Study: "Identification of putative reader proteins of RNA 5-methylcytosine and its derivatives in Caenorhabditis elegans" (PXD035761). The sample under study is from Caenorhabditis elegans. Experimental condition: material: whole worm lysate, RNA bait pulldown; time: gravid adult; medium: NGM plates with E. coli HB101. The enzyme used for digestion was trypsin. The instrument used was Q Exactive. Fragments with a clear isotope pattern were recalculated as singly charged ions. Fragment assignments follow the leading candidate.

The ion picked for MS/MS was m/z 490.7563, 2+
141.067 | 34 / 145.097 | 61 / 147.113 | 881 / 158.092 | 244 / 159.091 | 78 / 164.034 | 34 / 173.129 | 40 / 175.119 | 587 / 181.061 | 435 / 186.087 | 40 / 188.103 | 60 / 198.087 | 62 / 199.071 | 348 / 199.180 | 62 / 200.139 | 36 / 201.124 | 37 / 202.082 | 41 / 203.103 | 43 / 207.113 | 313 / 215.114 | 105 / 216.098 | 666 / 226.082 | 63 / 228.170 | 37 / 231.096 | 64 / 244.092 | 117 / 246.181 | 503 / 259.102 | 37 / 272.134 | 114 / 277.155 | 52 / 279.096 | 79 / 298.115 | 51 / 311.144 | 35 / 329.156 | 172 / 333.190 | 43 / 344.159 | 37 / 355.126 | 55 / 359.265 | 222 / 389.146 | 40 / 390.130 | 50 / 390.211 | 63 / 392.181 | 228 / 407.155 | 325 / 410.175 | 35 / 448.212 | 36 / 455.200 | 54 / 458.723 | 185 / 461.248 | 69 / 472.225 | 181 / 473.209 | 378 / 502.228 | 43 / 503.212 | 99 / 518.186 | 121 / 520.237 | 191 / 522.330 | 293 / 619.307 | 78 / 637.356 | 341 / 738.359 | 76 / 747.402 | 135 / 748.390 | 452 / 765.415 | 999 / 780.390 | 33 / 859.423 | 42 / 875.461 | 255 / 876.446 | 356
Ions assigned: 147.113 (y1 +K) | 246.181 (y2 +V) | 359.265 (y3 +L) | 522.330 (y4 +Y) | 637.356 (y5 +D) | 765.415 (y6 +Q) | 216.098 (b2 +SQ) | 344.159 (b3 +Q) | 228.170 (y2-H2O) | 747.402 (y6-H2O) | 748.390 (y6-NH3) | 875.461 (y7-H2O) | 876.446 (y7-NH3) | 198.087 (b2-H2O) | 199.071 (b2-NH3) | 188.103 (a2) | 244.092 (int(QD)) | 277.155 (int(YL)) | 279.096 (int(DY)) | 392.181 (int(DYL)) | 407.155 (int(QDY)) | 520.237 (int(QDYL))
Peptide candidates:
1. SQQDYLVK, probability 0.99
Chemical formula: C43H69N11O15 | Error: +0.6 ppm | Explained intensity: 60% | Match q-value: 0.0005 | Measured neutral mass: 979.498 Da | Order not shown by the fragments: S1-Q2